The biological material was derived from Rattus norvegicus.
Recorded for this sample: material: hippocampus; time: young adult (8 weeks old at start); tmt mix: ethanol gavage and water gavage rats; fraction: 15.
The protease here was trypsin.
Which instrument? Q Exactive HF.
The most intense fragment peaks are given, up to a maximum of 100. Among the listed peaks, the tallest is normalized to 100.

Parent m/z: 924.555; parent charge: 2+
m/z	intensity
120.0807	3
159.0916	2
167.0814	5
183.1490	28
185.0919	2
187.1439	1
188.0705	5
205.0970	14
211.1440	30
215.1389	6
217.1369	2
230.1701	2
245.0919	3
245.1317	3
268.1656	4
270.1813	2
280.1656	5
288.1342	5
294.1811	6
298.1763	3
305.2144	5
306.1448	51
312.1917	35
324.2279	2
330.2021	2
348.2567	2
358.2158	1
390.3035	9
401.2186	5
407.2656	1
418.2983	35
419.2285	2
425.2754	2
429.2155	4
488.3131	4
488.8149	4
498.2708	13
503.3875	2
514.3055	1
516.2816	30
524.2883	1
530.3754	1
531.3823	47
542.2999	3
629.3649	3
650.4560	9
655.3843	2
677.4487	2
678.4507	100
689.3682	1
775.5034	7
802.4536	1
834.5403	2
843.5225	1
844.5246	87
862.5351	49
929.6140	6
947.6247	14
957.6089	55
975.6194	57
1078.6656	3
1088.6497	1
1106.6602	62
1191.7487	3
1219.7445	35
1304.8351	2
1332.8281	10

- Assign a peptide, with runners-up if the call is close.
  (tmtpro)-IIFPSIMLLPLTW
Reliability: confident

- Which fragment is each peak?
  678.4507 b3
844.5246 b5-H2O
1106.6602 b7
975.6194 b6
957.6089 b6-H2O
306.1448 y2
862.5351 b5
531.3823 b2
1219.7445 b8
418.2983 b1
312.1917 internal-PLT
211.1440 internal-LP
516.2816 y4
183.1490 internal-LP-CO
947.6247 a6
205.0970 y1
498.2708 y4-H2O
1332.8281 b9
390.3035 a1
650.4560 a3
775.5034 b4
215.1389 internal-LT
294.1811 internal-PLT-H2O
401.2186 y3-H2O
280.1656 internal-PSI-H2O
288.1342 y2-H2O
167.0814 internal-PS-H2O
305.2144 tag ion
429.2155 internal-PSIM
1191.7487 a8
120.0807 immonium F
1078.6656 a7
298.1763 internal-PSI
245.1317 internal-IM
629.3649 y5
542.2999 internal-PSIML
419.2285 y3
1304.8351 a9
217.1369 internal-IM-CO
503.3875 a2
324.2279 internal-LLP
655.3843 internal-PSIMLL
425.2754 internal-LPLT
185.0919 internal-PS
834.5403 a5
159.0916 immonium W
1088.6497 b7-H2O
187.1439 internal-LT-CO
358.2158 internal-IML

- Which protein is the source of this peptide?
  NADH-ubiquinone oxidoreductase chain 4 (Mt-nd4, P05508), residues 4 to 16; number of other genes with the same peptide: 2.

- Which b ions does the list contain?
  b1, b2, b3, b4, b5, b6, b7, b8 and b9.